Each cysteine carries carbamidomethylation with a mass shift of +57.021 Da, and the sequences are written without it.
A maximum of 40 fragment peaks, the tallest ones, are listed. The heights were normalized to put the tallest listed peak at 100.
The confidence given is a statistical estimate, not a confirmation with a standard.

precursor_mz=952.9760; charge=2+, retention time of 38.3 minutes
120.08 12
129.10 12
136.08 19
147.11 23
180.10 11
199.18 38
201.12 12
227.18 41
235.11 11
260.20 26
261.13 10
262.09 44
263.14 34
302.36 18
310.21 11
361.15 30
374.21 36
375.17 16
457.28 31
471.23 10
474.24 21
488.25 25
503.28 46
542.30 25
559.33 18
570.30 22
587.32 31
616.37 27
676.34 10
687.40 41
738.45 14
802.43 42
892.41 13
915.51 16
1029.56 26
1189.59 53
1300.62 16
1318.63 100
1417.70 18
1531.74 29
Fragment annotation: 147.11 y1 +K, 260.20 y2 +I, 503.28 y4 +NE, 616.37 y5 +L, 687.40 y6 +A, 802.43 y7 +D, 915.51 y8 +L, 1029.56 y9 +N, 1189.59 y10 +C, 1318.63 y11 +E, 1417.70 y12 +V, 1531.74 y13 +N, 227.18 b2 +IL, 374.21 b3 +M[Oxidation], 488.25 b4 +N, 587.32 b5 +V, 129.10 y1-18, 1300.62 y11-18, 310.21 b3-64, 471.23 b4-17, 570.30 b5-17, 199.18 a2, 559.33 a5, 261.13 internal LM[Oxidation], 262.09 internal M[Oxidation]N, 361.15 internal M[Oxidation]NV, 375.17 internal LM[Oxidation]N, 474.24 internal LM[Oxidation]NV
Match: ILM[Oxidation]NVECNLDALNEIK (0.99)
PTMs: oxidation on M3 | Monoisotopic mass: 1903.9383 Da | Bonds covered: 13 of 15 | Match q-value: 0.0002 | Protein's organism: Legionella pneumophila | Observed mass: 1903.937 Da | Specificity: one end was not made by the enzyme | Stretches of unproven order: N13-E14

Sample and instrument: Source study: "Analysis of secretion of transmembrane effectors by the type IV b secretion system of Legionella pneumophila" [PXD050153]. organism=Legionella pneumophila. Protein digestion was performed with trypsin. Fragmentation was carried out by HCD, with Q Exactive as the instrument.